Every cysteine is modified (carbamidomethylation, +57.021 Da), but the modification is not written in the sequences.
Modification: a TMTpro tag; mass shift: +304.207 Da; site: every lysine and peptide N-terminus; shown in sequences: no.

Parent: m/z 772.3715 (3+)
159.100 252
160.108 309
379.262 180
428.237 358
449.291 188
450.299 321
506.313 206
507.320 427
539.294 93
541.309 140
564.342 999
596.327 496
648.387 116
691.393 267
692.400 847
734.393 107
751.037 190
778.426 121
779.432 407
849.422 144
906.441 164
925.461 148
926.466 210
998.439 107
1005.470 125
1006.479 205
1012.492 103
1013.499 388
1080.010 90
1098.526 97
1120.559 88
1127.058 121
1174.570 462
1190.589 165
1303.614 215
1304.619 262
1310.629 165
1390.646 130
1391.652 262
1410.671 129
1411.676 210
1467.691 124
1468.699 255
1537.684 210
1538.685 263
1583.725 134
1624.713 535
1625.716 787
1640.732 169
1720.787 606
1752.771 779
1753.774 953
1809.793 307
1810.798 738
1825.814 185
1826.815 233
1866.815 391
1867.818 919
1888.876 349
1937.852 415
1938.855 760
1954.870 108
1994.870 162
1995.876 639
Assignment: GAGGQSM(ox)SEAPTGDHAPAPTR - 99%
Mods: oxidation on M7 | Molecular formula: C88[13C]7H152N28[15N]2O35S | Monoisotopic mass: 2314.0933 Da | Error: -0.3 ppm | Protein: Latent-transforming growth factor beta-binding protein 2 (LTBP2, Q14767) | Protein positions: 1390-1410 | Taxon: Homo sapiens | Measured neutral mass: 2314.093 Da
Ions assigned: z1 = 159.100; c1 = 379.262; z4 = 428.237; c2-H = 449.291; c2 = 450.299; c3-H = 506.313; c3 = 507.320; y5 = 541.309; c4 = 564.342; z6 = 596.327; c5-H = 691.393; c5 = 692.400; z7+H = 734.393; p-CH4SO+++ = 751.037; c6-H = 778.426; c6 = 779.432; z8+H = 849.422; z9+H = 906.441; c7-H = 925.461; c7 = 926.466; y10-NH3 = 1005.470; z10 = 1006.479; c8-H = 1012.492; c8 = 1013.499; z12 = 1174.570; y12 = 1190.589; z13 = 1303.614; z13+H = 1304.619; c11 = 1310.629; z14 = 1390.646; z14+H = 1391.652; c12-H = 1410.671; c12 = 1411.676; c13-H = 1467.691; c13 = 1468.699; z15 = 1537.684; z15+H = 1538.685; c14 = 1583.725; z16 = 1624.713; z16+H = 1625.716; y16 = 1640.732; c15 = 1720.787; z17 = 1752.771; z17+H = 1753.774; z18 = 1809.793; z18+H = 1810.798; y18 = 1825.814; y18 13C = 1826.815; z19 = 1866.815; z19+H = 1867.818; c17 = 1888.876; z20 = 1937.852; z20+H = 1938.855

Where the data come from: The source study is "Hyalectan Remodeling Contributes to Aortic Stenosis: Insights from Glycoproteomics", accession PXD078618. The sample was taken from Homo sapiens. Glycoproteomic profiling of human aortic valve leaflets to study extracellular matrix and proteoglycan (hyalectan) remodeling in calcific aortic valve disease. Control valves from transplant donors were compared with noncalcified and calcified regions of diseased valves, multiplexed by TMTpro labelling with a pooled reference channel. Experimental condition: material: aortic valve leaflet; extract: guanidine HCl extract, glycopeptide enriched (HILIC-Z); multiplexed groups: control valve, noncalcified and calcified regions of diseased valve, pooled reference. Digestion was done with trypsin. Mass spectrometer: Orbitrap Ascend. Fragmentation method: EThcD.